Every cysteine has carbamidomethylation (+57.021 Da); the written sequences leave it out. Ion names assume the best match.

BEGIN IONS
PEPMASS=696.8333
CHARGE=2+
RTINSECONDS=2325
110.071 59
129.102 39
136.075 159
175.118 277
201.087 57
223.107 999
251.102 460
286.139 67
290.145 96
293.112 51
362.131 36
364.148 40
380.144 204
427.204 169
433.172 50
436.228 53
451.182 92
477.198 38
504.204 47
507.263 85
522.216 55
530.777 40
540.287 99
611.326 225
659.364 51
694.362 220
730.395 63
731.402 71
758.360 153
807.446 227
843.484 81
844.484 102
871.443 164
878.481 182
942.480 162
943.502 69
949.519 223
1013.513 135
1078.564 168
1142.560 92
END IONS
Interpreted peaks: 175.118 y1 +R; 290.145 y2 +D; 427.204 y3 +H; 540.287 y4 +L; 611.326 y5 +A; 758.360 y6 +M[Oxidation]; 871.443 y7 +L; 436.228 y7++; 942.480 y8 +A; 1013.513 y9 +A; 507.263 y9++; 1142.560 y10 +E; 251.102 b2 +SY; 380.144 b3 +E; 451.182 b4 +A; 522.216 b5 +A; 694.362 y6-CH4SO; 807.446 y7-CH4SO; 878.481 y8-CH4SO; 949.519 y9-CH4SO; 1078.564 y10-CH4SO; 362.131 b3-H2O; 433.172 b4-H2O; 504.204 b5-H2O; 223.107 a2; 201.087 internal EA; 293.112 internal YE; 364.148 internal YEA; 110.071 immonium H; 136.075 immonium Y
Leading candidate: SYEAALM[Oxidation]ALHDR
Match confidence: 0.99
Modified residues: oxidation on M7
Calculated monoisotopic mass: 1391.6503 Da
Error: +1.2 ppm
Share of listed intensity explained: 89%
Observed mass: 1391.652 Da
Residues whose order the peaks leave open: S1-Y2

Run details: Proteins were subjected to digestion with trypsin. Acquisition: HCD on Q Exactive.